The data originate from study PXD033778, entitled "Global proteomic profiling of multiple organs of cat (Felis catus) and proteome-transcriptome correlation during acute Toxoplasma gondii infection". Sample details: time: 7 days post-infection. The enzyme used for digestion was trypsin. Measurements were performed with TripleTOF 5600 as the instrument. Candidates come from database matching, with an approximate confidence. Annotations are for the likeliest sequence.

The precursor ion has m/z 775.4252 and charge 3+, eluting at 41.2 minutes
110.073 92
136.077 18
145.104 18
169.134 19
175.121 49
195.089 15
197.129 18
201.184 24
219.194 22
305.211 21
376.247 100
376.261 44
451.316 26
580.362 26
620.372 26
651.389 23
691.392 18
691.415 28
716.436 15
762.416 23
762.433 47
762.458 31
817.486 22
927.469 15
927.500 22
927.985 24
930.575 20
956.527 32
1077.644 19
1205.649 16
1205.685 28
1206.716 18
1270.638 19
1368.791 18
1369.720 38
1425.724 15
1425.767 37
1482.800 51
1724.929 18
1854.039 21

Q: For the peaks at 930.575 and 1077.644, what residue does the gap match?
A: The gap is 147.069, which matches phenylalanine (F), residue mass 147.068.

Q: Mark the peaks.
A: immonium H at 110.073, immonium Y at 136.077, y1 at 175.121, int HG at 195.089, b1 at 376.247, b3 at 620.372, b4 at 691.415, y6 at 716.436, b5 at 762.433, y7 at 817.486, y8 at 930.575, b7 at 956.527, y9 at 1077.644, y11 at 1205.685, y13 at 1425.767

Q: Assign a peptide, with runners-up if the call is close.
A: [iTRAQ8plex]-APFAAHGYGAFLTLSILDR
Probability: 99%

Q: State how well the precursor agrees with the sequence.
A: The expected m/z is 775.4283, making the error -4.0 ppm.

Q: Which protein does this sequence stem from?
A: Proteasome subunit beta (PSMB2, A0ABI7ZMV8), residues 127 to 145.

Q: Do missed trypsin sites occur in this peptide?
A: Missed sites: 0.

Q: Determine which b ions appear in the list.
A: b1, b3, b4, b5 and b7.